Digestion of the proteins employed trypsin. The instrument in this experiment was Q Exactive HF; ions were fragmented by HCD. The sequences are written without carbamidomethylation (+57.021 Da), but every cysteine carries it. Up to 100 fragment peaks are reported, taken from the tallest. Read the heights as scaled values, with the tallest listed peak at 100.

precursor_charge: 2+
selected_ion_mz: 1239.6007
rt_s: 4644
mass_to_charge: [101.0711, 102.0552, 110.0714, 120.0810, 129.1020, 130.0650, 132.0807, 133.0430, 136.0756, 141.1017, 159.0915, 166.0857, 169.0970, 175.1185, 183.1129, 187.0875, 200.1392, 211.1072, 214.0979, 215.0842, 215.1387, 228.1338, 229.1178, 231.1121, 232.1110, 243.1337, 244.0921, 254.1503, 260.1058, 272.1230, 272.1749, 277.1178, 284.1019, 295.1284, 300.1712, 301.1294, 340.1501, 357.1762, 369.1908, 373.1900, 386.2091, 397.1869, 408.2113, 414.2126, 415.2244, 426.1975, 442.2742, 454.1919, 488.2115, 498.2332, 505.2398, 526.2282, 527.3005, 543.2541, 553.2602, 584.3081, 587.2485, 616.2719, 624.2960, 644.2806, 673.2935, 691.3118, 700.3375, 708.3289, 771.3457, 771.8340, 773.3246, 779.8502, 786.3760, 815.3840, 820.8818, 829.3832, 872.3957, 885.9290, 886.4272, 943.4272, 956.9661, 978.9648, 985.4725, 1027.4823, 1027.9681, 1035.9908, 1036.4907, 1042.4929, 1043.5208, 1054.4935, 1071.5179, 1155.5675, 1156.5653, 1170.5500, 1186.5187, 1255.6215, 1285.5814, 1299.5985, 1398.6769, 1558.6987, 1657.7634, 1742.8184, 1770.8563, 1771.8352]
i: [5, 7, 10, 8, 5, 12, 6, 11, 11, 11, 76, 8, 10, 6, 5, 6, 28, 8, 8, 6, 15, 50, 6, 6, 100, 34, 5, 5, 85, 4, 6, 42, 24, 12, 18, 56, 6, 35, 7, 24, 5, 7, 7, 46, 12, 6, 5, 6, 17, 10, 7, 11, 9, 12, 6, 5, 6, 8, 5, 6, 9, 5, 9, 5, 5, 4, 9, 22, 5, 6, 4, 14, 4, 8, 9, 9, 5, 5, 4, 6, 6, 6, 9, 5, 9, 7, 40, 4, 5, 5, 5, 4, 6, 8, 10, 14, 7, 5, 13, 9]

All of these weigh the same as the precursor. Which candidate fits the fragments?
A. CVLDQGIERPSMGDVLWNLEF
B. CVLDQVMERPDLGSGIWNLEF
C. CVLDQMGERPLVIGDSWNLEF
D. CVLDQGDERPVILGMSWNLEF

A: CVLDQGIERPSMGDVLWNLEF.

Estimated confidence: 99%
Ion assignments:
y1 +F: 166.0857
y2 +E: 295.1284
y3 +L: 408.2113
y5 +WN: 708.3289
b2 +CV: 260.1058
b3 +L: 373.1900
b4 +D: 488.2115
b5 +Q: 616.2719
b6 +G: 673.2935
b7 +I: 786.3760
b9 +ER: 1071.5179
b11 +PS: 1255.6215
b14 +MGD: 1558.6987
b14 2+: 779.8502
b15 +V: 1657.7634
b15 2+: 829.3832
b16 +L: 1770.8563
b16 2+: 885.9290
b17 2+ +W: 978.9648
b18 2+ +N: 1035.9908
y2-H2O: 277.1178
y5-NH3: 691.3118
b9-NH3: 1054.4935
b14-NH3 2+: 771.3457
b15-NH3 2+: 820.8818
b18-NH3 2+: 1027.4823
a1: 133.0430
a2: 232.1110
a9: 1043.5208
int NL-CO: 200.1392
int IE-CO: 215.1387
int NL: 228.1338
int LD: 229.1178
int IE: 243.1337
int DQ: 244.0921
int GDV: 272.1230
int LW-CO: 272.1749
int LW: 300.1712
int WN: 301.1294
int LDQ: 357.1762
int LWN: 414.2126
int WNLE: 543.2541
int PSMGDV: 587.2485
imm Q: 101.0711
imm E: 102.0552
imm F: 120.0810
imm W: 159.0915
b16 2+ iso1: 886.4272
b18 2+ iso1: 1036.4907